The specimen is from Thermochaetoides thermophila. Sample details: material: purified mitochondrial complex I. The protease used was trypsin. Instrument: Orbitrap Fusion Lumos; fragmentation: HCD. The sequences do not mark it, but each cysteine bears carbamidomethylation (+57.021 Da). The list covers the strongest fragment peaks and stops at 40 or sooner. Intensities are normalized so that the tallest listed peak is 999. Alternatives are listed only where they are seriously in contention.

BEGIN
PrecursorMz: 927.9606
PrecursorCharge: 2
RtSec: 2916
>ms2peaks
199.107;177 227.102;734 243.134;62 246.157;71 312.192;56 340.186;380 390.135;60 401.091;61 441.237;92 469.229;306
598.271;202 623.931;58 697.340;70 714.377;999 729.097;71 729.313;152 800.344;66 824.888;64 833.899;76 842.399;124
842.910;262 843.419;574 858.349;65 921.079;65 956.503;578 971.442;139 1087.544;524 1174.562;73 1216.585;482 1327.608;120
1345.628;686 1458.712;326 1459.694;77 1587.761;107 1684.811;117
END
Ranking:
#1 AVPEIEEMLEPELEAR (very strong)
Modified residues: none | Formula: C80H131N19O29S | Theoretical neutral mass: 1853.9081 Da | Error: -0.8 ppm | From protein: General negative regulator of transcription subunit 1 (CTHT_0042750, G0SAL9) | Protein's organism: Chaetomium thermophilum | Precursor neutral mass: 1853.907 Da
Explained peaks: {"246.157": "y_2", "714.377": "y_6", "843.419": "y_7", "956.503": "y_8", "1087.544": "y_9", "1216.585": "y_10", "1345.628": "y_11", "1458.712": "y_12", "1587.761": "y_13", "1684.811": "y_14", "842.910": "y_14++", "1327.608": "y_11-H2O", "833.899": "y_14-H2O++", "199.107": "int PE-CO", "227.102": "int PE", "243.134": "int EI", "340.186": "int PEI", "390.135": "int EEM", "469.229": "int PEIE", "598.271": "int PEIEE", "729.313": "int PEIEEM"}